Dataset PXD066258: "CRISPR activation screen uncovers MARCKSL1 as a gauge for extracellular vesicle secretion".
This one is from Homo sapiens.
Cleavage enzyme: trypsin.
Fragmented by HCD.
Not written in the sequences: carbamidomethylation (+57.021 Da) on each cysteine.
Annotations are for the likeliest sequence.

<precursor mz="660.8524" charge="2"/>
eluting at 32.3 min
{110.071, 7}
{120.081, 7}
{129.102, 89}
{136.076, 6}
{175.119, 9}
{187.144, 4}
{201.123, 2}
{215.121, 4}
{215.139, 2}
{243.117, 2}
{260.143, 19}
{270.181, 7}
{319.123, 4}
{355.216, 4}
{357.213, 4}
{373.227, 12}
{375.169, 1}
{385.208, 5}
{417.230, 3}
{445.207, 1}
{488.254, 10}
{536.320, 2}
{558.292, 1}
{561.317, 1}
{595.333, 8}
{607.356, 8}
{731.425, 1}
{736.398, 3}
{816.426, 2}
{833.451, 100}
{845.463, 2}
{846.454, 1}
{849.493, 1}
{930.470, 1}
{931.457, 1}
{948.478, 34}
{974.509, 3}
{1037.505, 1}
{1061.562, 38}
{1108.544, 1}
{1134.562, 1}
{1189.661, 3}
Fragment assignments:
* 120.081 = imm. F
* 175.119 = y1
* 187.144 = int(IT-CO)
* 215.139 = int(IT)
* 243.117 = b2-NH3
* 260.143 = b2
* 355.216 = b3-H2O
* 357.213 = int(KID)
* 373.227 = b3
* 417.230 = y7 2+
* 445.207 = int(PEAF)
* 488.254 = b4
* 536.320 = y4
* 558.292 = int(PEAFI)
* 595.333 = y10 2+
* 607.356 = y5
* 736.398 = y6
* 816.426 = y7-NH3
* 833.451 = y7
* 930.470 = y8-H2O
* 931.457 = y8-NH3
* 948.478 = y8
* 1061.562 = y9
* 1189.661 = y10
Assignment: MKIDPEAFITR
Certainty: confident, 99%
Modifications: none; Elemental formula: C59H97N15O17S; Matched intensity: 67%; Bond coverage: 8 of 10; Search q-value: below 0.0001